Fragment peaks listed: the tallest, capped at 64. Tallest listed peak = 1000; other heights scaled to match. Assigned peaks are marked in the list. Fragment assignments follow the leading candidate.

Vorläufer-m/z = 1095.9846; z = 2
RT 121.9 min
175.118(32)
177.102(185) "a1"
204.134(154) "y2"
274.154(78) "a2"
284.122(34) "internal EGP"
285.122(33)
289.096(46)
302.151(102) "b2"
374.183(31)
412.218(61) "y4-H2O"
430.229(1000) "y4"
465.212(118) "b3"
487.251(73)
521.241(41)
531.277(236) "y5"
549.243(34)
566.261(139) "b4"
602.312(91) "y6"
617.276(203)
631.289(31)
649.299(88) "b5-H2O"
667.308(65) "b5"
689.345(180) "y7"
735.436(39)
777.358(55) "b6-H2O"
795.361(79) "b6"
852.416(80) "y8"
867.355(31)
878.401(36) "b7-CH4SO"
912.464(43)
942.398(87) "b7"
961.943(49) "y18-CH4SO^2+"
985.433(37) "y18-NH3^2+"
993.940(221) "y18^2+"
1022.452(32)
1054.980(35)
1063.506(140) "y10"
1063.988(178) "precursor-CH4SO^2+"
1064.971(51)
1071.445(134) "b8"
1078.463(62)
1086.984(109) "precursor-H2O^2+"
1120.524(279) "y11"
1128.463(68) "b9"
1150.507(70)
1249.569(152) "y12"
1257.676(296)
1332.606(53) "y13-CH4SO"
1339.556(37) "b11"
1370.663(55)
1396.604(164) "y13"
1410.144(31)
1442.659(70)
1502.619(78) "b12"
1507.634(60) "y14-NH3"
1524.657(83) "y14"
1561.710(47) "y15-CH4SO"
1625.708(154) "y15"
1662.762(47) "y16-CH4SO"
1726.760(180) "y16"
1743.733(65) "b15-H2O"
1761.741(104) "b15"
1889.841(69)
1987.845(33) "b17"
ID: (+57.02)-FPYTTQM(+15.99)EGPNYSATPEGK (toss-up, 40%); alternatively anything else (toss-up, 60%)
Neutral mass: 2189.955 Da

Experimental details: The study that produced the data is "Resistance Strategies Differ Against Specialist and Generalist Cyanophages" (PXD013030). Conditions of this sample: organism: Synechococcus; treatment: cyanophage infection. Proteins were digested with trypsin. Spectra from Q Exactive, fragmentation method HCD.